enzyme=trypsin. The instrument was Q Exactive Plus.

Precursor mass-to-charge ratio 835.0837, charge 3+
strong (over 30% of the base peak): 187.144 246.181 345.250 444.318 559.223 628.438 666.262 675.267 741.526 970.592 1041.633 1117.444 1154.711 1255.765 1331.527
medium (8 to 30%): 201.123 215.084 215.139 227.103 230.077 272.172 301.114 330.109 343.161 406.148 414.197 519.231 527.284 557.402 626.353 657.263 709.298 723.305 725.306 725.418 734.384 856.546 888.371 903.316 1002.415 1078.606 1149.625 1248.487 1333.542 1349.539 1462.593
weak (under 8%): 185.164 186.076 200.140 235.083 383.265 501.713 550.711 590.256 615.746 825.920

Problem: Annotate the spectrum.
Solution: y2 +VK = 246.181 | y3 +V = 345.250 | y4 +V = 444.318 | y5 +L = 557.402 | y6 +A = 628.438 | y7 +I = 741.526 | y8 +D = 856.546 | y9 +N = 970.592 | y10 +A = 1041.633 | y11 +L = 1154.711 | y12 +T = 1255.765 | b2 +TI = 215.139 | b6 = 725.306 | b7 +Y = 888.371 | b8 +N = 1002.415 | b8^2 = 501.713 | b9 +D = 1117.444 | b9^2 = 559.223 | b10 +M = 1248.487 | b11 +T = 1349.539 | b11^2 = 675.267 | b12 +L = 1462.593 | b9-NH3^2 = 550.711 | b10-H2O^2 = 615.746 | b11-H2O = 1331.527 | b11-H2O^2 = 666.262 | b12-NH3^2 = 723.305 | a2 = 187.144 | ND internal = 230.077 | AND internal = 301.114 | NDI internal = 343.161 | ALVV internal = 383.265 | LAND internal = 414.197

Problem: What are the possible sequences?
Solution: TIEHEN[Deamidated]YNDMTLANDIALVVVK
Probability correct: 95%
Close rivals: none